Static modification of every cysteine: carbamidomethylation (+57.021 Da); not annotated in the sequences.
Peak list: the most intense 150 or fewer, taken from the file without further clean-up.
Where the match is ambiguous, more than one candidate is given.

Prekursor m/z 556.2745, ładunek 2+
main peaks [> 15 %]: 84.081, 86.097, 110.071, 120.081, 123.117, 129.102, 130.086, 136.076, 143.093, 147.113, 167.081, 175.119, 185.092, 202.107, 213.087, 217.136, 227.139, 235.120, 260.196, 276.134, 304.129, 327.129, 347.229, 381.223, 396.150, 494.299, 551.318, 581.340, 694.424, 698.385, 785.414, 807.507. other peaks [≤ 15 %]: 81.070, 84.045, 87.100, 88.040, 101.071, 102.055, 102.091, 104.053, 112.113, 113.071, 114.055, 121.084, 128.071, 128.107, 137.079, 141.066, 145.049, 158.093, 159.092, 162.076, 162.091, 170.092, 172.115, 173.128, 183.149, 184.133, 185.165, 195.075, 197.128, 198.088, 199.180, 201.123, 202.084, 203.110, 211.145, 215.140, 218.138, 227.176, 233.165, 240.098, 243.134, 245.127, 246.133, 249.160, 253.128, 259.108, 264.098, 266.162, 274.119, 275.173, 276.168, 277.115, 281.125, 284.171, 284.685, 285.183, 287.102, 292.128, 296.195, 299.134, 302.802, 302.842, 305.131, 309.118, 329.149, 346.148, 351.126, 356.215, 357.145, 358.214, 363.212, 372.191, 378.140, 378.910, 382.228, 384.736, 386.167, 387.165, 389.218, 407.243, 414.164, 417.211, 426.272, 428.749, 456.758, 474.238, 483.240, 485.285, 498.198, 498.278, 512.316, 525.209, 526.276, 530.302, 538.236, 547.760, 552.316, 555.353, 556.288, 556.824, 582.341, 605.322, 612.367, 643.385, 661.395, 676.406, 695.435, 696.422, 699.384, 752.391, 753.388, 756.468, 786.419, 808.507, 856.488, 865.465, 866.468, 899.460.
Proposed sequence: [Delta:H(2)C(2)]-EGNSFGFSLK (85%) or other (15%)
Modifications: an acetaldehyde adduct on the N-terminus
Calculated monoisotopic mass: 1110.5346 Da
Mass error: -0.1 ppm
Intensity explained: 31%
Bond coverage: 8 of 9
Measured neutral mass: 1110.534 Da
Stretches of unproven order: E1-G2
What each peak is:
Imm-E-H2O	84.045
Imm-K-NH3	84.081
Imm-L/I	86.097
Imm-L/I 13C	87.100
Imm-E	102.055
Imm-F	120.081
Imm-F 13C	121.084
a1	128.071
y1-H2O	129.102
y1-NH3	130.086
y1	147.113
a2	185.092
b2-H2O	195.075
b2	213.087
y2	260.196
int. SFG-H2O	274.119
int. SFG	292.128
a3	299.134
b3-H2O	309.118
b3	327.129
y3	347.229
a4	386.167
b4-H2O	396.150
b4	414.164
y4	494.299
precursor-NH3 2+	547.760
y5	551.318
y5 13C	552.316
y6	698.385
y6 13C	699.384
y7	785.414
y7 13C	786.419
y8	899.460

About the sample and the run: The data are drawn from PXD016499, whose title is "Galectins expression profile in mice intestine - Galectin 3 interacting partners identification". The sample analysed here came from Mus musculus. The sample: strain: C57BL/6; material: jejunum enterocytes. Digested with trypsin. The method of fragmentation was HCD.